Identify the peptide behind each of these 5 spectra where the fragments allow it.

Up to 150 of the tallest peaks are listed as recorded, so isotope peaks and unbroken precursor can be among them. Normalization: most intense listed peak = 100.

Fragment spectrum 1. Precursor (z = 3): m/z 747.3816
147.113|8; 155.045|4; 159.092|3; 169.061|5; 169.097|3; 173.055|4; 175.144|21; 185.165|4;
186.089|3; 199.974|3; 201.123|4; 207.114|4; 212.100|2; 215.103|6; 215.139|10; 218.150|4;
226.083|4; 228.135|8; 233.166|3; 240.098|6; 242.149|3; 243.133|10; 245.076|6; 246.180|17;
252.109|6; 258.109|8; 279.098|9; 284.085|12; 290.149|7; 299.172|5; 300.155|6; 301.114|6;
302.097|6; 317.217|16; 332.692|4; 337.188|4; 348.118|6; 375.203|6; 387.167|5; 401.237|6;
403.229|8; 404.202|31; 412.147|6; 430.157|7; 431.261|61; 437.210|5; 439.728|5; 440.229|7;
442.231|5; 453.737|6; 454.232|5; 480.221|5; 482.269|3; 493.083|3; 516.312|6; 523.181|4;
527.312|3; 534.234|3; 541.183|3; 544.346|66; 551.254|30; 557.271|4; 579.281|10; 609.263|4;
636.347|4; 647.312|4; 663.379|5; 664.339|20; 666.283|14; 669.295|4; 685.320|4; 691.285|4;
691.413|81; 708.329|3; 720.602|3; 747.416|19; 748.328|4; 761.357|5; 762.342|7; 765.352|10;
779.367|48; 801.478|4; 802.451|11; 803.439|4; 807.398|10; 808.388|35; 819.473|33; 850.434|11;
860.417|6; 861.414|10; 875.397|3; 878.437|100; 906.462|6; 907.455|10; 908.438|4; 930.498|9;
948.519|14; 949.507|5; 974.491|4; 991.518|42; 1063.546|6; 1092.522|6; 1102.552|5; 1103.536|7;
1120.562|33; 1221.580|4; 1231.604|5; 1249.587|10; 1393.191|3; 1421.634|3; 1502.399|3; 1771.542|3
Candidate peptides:
  TVLTGTKDTVC[+71.0371]SGVTGAM[+15.9949]NVAK, 0.90
Taxon: Homo sapiens
Marked peaks:
147.113,y1
218.150,y2
317.217,y3
431.261,y4
807.398,y8
404.202,y8 2+
906.462,y9
453.737,y9 2+
201.123,b2
761.357,y15-H2O 2+
1120.562,precursor 2+

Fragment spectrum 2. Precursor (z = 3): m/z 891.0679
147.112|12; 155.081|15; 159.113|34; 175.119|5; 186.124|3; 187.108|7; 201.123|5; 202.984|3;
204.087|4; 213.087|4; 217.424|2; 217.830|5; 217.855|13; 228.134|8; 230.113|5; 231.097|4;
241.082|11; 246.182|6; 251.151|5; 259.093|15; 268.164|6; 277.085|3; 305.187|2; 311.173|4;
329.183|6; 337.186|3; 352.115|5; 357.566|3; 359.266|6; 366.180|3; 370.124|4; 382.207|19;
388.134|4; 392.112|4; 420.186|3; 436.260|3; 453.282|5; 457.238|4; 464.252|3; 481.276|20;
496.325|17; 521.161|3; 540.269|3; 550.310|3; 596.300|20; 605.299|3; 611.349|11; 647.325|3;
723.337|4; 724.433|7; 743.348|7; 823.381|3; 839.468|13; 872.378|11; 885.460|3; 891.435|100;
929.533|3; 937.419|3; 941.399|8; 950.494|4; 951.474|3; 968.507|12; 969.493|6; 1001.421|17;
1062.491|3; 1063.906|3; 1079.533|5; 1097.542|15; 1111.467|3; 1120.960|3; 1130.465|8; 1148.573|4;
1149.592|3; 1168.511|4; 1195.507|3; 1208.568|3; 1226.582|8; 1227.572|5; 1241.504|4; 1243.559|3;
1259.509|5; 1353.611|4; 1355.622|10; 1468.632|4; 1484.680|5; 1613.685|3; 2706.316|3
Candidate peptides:
  SVPGLNVDM[Oxidation]EEEEEEEDIDHLVK, 0.99
Calculated monoisotopic mass: 2670.1854 Da | Taxon: Homo sapiens | Residues the ladder does not order: S1-V2, P3-E11
Marked peaks:
147.112,y1
246.182,y2
359.266,y3
496.325,y4
611.349,y5
724.433,y6
839.468,y7
968.507,y8
1097.542,y9
1226.582,y10
1355.622,y11
1484.680,y12
187.108,b2
950.494,y8-H2O
951.474,y8-NH3
1079.533,y9-H2O
540.269,y9-H2O 2+
1208.568,y10-H2O
436.260,b5-H2O
550.310,b6-H2O
159.113,a2
268.164,int PGL
366.180,int IDH
370.124,int EEE-H2O
382.207,int PGLN
388.134,int EEE
392.112,int DM[Oxidation]E
481.276,int PGLNV
596.300,int PGLNVD

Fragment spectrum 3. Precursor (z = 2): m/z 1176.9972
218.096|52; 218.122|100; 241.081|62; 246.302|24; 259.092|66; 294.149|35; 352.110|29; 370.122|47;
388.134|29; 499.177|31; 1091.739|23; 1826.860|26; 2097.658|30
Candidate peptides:
  EEEEEEEEEQLNQTLAEM[Oxidation]K, 0.60
  none of these, 0.40
Marked peaks:
294.149,y2
259.092,b2
388.134,b3
241.081,b2-H2O
370.122,b3-H2O

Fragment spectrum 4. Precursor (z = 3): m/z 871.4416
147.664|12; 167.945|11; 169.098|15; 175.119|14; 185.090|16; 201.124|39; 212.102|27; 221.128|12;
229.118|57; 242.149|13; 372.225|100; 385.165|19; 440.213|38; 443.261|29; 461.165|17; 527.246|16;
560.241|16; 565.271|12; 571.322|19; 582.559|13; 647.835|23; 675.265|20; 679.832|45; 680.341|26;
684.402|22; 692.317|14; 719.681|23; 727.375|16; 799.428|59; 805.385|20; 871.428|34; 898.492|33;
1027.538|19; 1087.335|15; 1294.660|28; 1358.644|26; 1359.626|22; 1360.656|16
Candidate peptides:
  VEVTSPNLDVSLPSM[Oxidation]EVDIQAPGAK, 0.90
Calculated monoisotopic mass: 2611.3051 Da | Taxon: Homo sapiens | Residues the ladder does not order: V1-E2, V3-L12, P13-M15, P22-K25
Marked peaks:
372.225,y4
443.261,y5
571.322,y6
684.402,y7
799.428,y8
898.492,y9
1027.538,y10
1358.644,y13
679.832,y13 2+
229.118,b2
1294.660,y13-CH4SO
647.835,y13-CH4SO 2+
727.375,y14-H2O 2+
201.124,a2
169.098,int AP
185.090,int SP
212.102,int PN
242.149,int IQ
440.213,int PNLD
461.165,int PSM[Oxidation]E
560.241,int PSM[Oxidation]EV
675.265,int PSM[Oxidation]EVD

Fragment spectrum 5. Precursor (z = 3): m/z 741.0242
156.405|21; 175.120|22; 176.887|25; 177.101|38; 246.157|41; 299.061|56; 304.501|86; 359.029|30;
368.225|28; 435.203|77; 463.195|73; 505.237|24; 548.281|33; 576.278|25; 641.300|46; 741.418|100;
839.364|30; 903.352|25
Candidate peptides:
  [Gln->pyro-Glu]-QFGFIVLTTSAGIM[Oxidation]DHEEAR, 0.90
Calculated monoisotopic mass: 2220.0521 Da | Taxon: Homo sapiens | Residues the ladder does not order: Q1-F4, V6-I13, M14-D15, H16-E18
Marked peaks:
175.120,y1
246.157,y2
641.300,y5
903.352,y7
463.195,b4
576.278,b5
839.364,y7-CH4SO
435.203,a4

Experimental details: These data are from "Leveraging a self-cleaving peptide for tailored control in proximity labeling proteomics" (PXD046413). The material is from Homo sapiens. The digesting enzyme was trypsin. Note that the instrument was Q Exactive HF. Fragments with a clear isotope pattern were recalculated as singly charged ions.